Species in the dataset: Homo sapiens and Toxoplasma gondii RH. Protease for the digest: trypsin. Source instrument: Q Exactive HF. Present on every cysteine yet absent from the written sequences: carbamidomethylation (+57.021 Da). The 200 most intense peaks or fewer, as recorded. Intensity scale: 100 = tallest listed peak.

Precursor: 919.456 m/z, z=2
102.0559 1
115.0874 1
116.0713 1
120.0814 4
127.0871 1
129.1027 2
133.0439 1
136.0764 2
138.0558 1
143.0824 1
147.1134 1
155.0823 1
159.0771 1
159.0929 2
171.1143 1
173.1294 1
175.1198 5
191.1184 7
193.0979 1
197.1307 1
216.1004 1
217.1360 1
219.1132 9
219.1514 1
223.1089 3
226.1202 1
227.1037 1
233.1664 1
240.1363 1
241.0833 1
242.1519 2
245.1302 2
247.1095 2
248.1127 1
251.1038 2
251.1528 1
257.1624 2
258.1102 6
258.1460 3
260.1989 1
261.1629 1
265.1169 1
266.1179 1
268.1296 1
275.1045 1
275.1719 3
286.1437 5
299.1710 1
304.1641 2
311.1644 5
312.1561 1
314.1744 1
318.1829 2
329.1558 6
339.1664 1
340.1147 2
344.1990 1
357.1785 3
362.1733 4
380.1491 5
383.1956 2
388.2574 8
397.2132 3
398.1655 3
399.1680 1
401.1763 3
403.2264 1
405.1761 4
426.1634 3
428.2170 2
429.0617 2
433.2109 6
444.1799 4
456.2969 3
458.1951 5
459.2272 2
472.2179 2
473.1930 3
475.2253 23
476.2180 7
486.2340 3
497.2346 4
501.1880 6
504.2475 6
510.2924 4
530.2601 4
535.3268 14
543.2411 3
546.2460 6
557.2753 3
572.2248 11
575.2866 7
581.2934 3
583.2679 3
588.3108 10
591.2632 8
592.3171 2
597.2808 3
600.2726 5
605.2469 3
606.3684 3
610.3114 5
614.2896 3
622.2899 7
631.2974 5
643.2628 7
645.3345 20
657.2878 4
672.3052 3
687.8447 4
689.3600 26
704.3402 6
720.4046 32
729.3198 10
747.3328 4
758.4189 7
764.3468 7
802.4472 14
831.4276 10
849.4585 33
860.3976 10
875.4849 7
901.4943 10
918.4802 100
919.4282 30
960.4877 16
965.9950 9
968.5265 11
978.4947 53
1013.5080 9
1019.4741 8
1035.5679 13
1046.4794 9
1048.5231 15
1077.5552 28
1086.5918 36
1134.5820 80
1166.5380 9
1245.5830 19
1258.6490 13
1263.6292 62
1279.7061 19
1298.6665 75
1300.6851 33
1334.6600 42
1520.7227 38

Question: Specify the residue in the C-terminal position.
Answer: Lysine, K.

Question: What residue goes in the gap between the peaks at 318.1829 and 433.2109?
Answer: The gap is 115.0280, which matches aspartate (D), residue mass 115.0269.

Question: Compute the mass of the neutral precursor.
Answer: (m/z − 1.00728) × 2 = 1836.897 Da.

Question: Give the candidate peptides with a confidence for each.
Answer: AFVDAAEGVEEGGAFLQK, almost certain

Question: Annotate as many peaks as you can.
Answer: 1134.5820 (y11) | 1263.6292 (y12) | 978.4947 (y9) | 1334.6600 (y13) | 1520.7227 (y15) | 849.4585 (y8) | 720.4046 (y7) | 1077.5552 (y10) | 960.4877 (y9-H2O) | 535.3268 (y4) | 831.4276 (y8-H2O) | 219.1132 (b2) | 388.2574 (y3) | 191.1184 (a2) | 575.2866 (b6) | 258.1102 (int(DAA)) | 504.2475 (b5) | 704.3402 (b7) | 433.2109 (b4) | 286.1437 (int(VDA)) | 362.1733 (int(FVD)) | 120.0814 (immonium F) | 557.2753 (b6-H2O) | 258.1460 (y2-NH3) | 275.1719 (y2) | 606.3684 (y5) | 357.1785 (int(VDAA)) | 486.2340 (b5-H2O) | 129.1027 (y1-H2O) | 257.1624 (y2-H2O) | 318.1829 (b3) | 242.1519 (int(LQ)) | 147.1134 (y1) | 261.1629 (int(FL)) | 233.1664 (int(FL-CO)) | 143.0824 (int(AA)) | 115.0874 (int(AA-CO)) | 102.0559 (immonium E)

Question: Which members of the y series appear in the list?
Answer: y1, y2, y3, y4, y5, y7, y8, y9, y10, y11, y12, y13 and y15.